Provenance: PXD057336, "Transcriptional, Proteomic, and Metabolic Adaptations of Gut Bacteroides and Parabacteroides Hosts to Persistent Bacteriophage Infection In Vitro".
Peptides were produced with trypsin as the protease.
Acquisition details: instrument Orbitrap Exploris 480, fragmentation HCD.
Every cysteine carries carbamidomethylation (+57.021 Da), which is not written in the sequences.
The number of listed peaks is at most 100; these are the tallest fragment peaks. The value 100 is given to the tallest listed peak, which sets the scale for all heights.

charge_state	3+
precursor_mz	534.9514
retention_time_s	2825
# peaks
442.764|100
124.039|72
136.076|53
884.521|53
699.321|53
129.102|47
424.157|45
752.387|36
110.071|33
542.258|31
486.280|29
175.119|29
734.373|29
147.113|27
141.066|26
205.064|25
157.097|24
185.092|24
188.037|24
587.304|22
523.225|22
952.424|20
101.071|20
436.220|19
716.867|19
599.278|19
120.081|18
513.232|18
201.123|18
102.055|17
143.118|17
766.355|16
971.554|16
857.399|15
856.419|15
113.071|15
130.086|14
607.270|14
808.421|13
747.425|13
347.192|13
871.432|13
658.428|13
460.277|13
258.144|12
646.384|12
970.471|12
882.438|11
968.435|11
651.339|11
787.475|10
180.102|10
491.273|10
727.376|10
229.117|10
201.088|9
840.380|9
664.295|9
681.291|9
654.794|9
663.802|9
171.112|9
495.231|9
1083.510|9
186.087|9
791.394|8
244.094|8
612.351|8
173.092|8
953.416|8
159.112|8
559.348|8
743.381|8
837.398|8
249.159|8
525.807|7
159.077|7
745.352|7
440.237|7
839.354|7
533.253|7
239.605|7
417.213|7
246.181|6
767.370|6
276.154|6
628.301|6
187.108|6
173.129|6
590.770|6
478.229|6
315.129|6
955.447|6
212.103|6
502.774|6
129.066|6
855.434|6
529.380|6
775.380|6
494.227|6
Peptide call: VADRVAN[Deamidated]ETSVIAEK, strong, 90%
Molecular formula: C67H115N19O26 | Monoisotopic mass: 1601.8261 Da | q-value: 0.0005 | From protein: YtxH domain-containing protein (DW712_04500, A0A139KM07) | Organism: Bacteroides intestinalis | Measured neutral mass: 1601.832 Da
Peak labels: y1 at 147.11; y2 at 276.15; y3 at 347.19; y4 at 460.28; y5 at 559.35; y6 at 646.38; y7 at 747.43; y13^2 at 716.87; y14^2 at 752.39; b2 at 171.11; b6 at 612.35; b7 at 727.38; b8 at 856.42; y1-H2O at 129.10; y1-NH3 at 130.09; y14-H2O^2 at 743.38; a2 at 143.12; a3 at 258.14; imm. E at 102.06